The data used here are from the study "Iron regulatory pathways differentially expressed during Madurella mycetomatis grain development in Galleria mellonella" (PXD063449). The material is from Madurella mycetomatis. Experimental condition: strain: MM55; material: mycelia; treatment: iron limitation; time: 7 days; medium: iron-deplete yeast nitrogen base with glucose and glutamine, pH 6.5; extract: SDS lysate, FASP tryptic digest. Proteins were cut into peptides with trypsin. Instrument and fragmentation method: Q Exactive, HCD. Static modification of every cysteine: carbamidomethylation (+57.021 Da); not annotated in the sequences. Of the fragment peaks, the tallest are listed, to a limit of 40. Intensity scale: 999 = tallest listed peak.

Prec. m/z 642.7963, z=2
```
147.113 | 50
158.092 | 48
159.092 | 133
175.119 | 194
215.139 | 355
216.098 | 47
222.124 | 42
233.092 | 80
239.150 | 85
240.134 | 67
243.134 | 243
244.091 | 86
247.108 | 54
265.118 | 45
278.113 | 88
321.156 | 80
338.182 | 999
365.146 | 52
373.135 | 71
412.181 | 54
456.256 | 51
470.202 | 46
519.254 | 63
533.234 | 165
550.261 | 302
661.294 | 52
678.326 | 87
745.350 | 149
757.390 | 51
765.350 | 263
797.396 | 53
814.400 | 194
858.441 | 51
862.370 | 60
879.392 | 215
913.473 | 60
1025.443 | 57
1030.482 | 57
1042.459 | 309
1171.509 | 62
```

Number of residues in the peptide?
The peptide is 10 residues long.

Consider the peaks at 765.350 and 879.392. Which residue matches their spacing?
The match is asparagine (N): gap 114.042, residue mass 114.043.

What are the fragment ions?
y_1+ +R at 175.119; y_2+ +Y at 338.182; y_4+ +PD at 550.261; y_5+ +Q at 678.326; y_6+ +S at 765.350; y_7+ +N at 879.392; y_8+ +Y at 1042.459; y_9+ +E at 1171.509; b_2+ +LE at 243.134; y_1-NH3+ at 158.092; y_2-NH3+ at 321.156; y_4-NH3+ at 533.234; y_5-NH3+ at 661.294; y_7-NH3+ at 862.370; y_8-NH3+ at 1025.443; a_2+ at 215.139; internal SQ at 216.098; internal YN at 278.113; internal YNS at 365.146

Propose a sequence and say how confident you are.
LEYNSQPDYR (99%)

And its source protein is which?
Ketol-acid reductoisomerase, mitochondrial (MMYC01_202957, A0A175WE38), residues 366 to 375.

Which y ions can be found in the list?
y1, y2, y4, y5, y6, y7, y8 and y9.

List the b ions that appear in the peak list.
b2.